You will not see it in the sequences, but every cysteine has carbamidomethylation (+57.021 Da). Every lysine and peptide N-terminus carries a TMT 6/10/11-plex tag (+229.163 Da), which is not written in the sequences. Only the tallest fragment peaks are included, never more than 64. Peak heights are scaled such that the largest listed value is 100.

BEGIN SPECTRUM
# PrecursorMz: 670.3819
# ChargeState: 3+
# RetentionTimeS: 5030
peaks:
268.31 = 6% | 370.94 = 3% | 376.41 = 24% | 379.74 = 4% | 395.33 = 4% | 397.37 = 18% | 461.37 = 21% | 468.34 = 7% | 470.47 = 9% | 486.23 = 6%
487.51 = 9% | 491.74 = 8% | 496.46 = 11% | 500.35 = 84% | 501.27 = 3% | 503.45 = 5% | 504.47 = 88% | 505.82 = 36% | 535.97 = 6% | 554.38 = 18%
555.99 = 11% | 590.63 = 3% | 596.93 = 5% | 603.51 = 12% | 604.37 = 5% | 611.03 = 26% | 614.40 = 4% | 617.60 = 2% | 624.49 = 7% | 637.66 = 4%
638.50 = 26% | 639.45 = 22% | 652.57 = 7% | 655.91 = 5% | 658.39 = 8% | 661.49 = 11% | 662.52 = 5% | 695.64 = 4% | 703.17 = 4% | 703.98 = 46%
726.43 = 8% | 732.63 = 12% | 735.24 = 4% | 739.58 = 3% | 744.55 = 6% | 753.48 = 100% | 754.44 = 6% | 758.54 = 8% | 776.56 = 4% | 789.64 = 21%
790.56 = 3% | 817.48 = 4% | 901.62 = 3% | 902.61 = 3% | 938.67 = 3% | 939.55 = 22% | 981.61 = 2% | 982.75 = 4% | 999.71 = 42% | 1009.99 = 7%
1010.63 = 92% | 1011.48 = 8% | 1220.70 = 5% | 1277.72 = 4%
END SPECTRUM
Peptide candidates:
1) SITGSTYAPIGEVQK (99%)
Monoisotopic mass: 2008.1247 Da
Bond coverage: 9 of 14
Protein match: Sarcoplasmic/endoplasmic reticulum calcium ATPase 2 (Atp2a2, O55143)
Location: 383-397
Taxon: Mus musculus
Cleavage: one end was not made by the enzyme
Residues whose order the peaks leave open: S1-T6
Marked peaks:
y1 376.41
y5 2+ 395.33
b7-H2O 2+ 461.37
b7 2+ 470.47
y2-NH3 487.51
y7 2+ 500.35
a3 503.45
y2 504.47
b8 2+ 505.82
y8 2+ 535.97
b9 2+ 554.38
y3 603.51
y3 iso1 604.37
b10 2+ 611.03
y9 2+ 617.60
b12 2+ 703.98
y4 732.63
b13-H2O 2+ 744.55
b13 2+ 753.48
b6-H2O 758.54
b6 776.56
y5 789.64
b14 2+ 817.48
y6 902.61
b7 939.55
y7 999.71
b8 1010.63
b8 iso1 1011.48
b10 1220.70
b11 1277.72

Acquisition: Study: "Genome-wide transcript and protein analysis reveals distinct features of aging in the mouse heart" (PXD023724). Organism of origin: Mus musculus. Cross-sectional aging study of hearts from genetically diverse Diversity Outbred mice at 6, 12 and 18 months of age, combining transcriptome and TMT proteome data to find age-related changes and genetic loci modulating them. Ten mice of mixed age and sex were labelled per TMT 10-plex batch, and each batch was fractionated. Experimental condition: strain: Diversity Outbred; material: heart; mixed in run: 10 mice of ages 6, 12 and 18 months, both sexes. Enzyme used for proteolysis: trypsin. Run on Orbitrap Fusion, fragmented with CID. Expect fragment mass errors of up to 0.5 m/z.